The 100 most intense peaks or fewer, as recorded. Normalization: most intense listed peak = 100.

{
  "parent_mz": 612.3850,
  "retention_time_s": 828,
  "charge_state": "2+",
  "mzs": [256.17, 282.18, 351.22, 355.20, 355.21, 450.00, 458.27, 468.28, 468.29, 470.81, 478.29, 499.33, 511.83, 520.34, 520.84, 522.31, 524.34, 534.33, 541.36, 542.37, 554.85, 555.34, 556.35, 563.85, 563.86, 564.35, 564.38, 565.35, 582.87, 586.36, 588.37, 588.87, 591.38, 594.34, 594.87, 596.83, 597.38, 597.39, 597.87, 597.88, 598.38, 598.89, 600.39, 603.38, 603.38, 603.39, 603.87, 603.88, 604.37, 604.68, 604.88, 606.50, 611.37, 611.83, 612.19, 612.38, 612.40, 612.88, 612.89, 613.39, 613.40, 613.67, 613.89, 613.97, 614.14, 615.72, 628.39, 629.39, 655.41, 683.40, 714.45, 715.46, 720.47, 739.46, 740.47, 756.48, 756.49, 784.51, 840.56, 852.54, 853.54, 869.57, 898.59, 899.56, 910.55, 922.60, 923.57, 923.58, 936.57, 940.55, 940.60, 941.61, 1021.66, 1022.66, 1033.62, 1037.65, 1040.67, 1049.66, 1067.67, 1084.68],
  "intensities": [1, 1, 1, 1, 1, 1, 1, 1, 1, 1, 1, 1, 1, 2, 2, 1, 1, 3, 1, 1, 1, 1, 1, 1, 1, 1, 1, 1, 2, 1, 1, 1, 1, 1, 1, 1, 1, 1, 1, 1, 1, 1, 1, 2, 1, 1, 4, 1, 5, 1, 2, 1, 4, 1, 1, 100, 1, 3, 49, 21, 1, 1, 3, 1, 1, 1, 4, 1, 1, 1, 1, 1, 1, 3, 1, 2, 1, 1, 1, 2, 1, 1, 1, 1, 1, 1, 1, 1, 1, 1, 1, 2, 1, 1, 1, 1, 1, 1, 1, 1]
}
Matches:
#1 PSVALKSPRLR, 0.99
Monoisotopic mass: 1222.7510 Da
Share of listed intensity explained: 81%
Cleavages seen: 9 of 10
Protein match: Sterol carrier protein 2 (Scp2, P32020)
Position in protein: 2-12
Protein's organism: Mus musculus
Neutral mass: 1222.755 Da
Fragment annotation: a3 at 256.17 | b4 at 355.20 | b5 at 468.28 | y8 2+ at 470.81 | y9-NH3 2+ at 511.83 | y9 2+ at 520.34 | y9 2+ iso1 at 520.84 | y4-NH3 at 524.34 | y4 at 541.36 | y10-H2O 2+ at 554.85 | y10-NH3 2+ at 555.34 | y10 2+ at 563.86 | prec-H2O 2+ at 603.38 | prec-NH3 2+ at 603.87 | prec-NH3 2+ iso1 at 604.37 | prec-NH3 2+ iso2 at 604.88 | prec 2+ at 612.38 | prec 2+ iso1 at 612.89 | prec 2+ iso2 at 613.39 | prec 2+ iso3 at 613.89 | y5 at 628.39 | y5 iso1 at 629.39 | a7 at 655.41 | b7 at 683.40 | y6-NH3 at 739.46 | y6 at 756.48 | y7-NH3 at 852.54 | y7-NH3 iso1 at 853.54 | y7 at 869.57 | y8-H2O at 922.60 | y8-NH3 at 923.58 | b9 at 936.57 | y8 at 940.60 | y9-H2O at 1021.66 | y9-H2O iso1 at 1022.66 | b10 at 1049.66

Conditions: Taxon: Mus musculus. Recorded for this sample: material: liver; extract: endogenous peptide extract. The peptides were analyzed without enzymatic digestion. Instrument = timsTOF HT.